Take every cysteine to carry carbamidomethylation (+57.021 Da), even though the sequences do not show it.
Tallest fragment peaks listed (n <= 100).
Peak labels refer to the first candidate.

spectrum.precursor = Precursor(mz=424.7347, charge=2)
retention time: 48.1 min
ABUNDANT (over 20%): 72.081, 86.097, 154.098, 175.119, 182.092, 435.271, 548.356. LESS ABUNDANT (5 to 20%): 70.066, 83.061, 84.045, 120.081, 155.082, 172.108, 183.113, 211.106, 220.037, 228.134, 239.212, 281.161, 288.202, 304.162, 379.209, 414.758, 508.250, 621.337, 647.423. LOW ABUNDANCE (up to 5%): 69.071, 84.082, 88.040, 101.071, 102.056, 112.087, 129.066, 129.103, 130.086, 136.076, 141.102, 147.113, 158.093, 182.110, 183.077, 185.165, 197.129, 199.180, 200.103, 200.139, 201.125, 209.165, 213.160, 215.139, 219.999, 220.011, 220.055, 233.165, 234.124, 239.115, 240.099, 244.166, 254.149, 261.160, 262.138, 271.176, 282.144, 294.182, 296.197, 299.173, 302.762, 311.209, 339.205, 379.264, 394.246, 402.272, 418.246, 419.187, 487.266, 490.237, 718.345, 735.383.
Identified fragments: [(175.119, "y1 +R"), (379.209, "y3 +GF"), (508.250, "y4 +E"), (621.337, "y5 +L"), (735.383, "y6 +N"), (228.134, "b2 +LN"), (158.093, "y1-NH3"), (490.237, "y4-H2O"), (211.106, "b2-NH3"), (200.139, "a2"), (84.045, "immonium E-H2O"), (86.097, "immonium L/I"), (102.056, "immonium E"), (112.087, "immonium R-NH3"), (120.081, "immonium F")]
Likeliest peptide: LNLEGFR
Estimated probability: 98%
Mods: none
Formula: C38H61N11O11
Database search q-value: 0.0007
Probable second peptide in the scan: QAVIFLR, charge 2, m/z 423.76; its peaks: b2 200.103, y2 288.202, b3 299.173, y3 435.271, y4 548.356, y5 647.423

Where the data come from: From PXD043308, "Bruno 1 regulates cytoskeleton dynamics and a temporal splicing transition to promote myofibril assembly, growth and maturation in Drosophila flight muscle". The analysed material came from Drosophila melanogaster. Recorded for this sample: material: flight muscle. Protein cleavage by trypsin. Fragmentation by HCD; spectra measured on Q Exactive HF.